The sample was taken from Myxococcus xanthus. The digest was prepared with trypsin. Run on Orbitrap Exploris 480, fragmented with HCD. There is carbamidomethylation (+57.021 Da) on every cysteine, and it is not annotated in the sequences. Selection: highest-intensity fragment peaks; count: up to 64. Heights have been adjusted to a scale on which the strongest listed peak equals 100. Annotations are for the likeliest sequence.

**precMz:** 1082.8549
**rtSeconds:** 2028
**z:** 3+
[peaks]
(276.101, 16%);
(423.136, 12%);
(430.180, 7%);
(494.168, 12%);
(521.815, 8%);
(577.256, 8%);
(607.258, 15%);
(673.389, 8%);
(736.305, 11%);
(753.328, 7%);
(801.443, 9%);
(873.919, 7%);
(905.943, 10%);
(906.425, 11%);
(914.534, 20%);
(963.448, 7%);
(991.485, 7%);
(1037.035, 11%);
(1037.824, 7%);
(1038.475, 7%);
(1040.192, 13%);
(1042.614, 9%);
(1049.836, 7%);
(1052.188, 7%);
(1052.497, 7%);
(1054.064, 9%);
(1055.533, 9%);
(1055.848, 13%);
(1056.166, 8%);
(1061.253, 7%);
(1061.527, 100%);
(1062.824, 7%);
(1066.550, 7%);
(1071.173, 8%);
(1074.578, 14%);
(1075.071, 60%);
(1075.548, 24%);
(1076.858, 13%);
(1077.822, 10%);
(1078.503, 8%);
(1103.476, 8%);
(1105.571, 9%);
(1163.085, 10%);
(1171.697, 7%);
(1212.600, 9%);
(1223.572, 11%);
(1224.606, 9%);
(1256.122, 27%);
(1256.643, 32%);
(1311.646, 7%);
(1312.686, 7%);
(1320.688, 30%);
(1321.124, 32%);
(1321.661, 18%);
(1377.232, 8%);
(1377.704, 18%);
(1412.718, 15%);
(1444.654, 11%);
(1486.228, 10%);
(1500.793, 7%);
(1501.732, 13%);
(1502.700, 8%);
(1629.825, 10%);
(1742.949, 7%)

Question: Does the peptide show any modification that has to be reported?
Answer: Yes. To report: oxidation on M1 and oxidation on M3.

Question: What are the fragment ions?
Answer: {"y6": 673.389, "y7 +Q": 801.443, "y8 +I": 914.534, "y9 +K": 1042.614, "y9++": 521.815, "y13": 1500.793, "y14 +E": 1629.825, "y15 +I": 1742.949, "y19++": 1037.035, "y20++ +H": 1105.571, "y21++ +D": 1163.085, "y22++ +V": 1212.600, "y23++ +S": 1256.122, "y26++ +ALE": 1412.718, "y27++ +M[Oxidation]": 1486.228, "b2 +M[Oxidation]Q": 276.101, "b3 +M[Oxidation]": 423.136, "b4 +A": 494.168, "b5 +L": 607.258, "b6 +E": 736.305, "b22++": 1223.572, "b26++": 1444.654, "y24-H2O++": 1311.646, "precursor-CH4SO+++": 1061.527, "precursor-H2O+++": 1076.858}

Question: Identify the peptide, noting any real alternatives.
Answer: M[Oxidation]QM[Oxidation]ALESVDHTAASIEEEAEKIQANELVK
Probability correct: 99%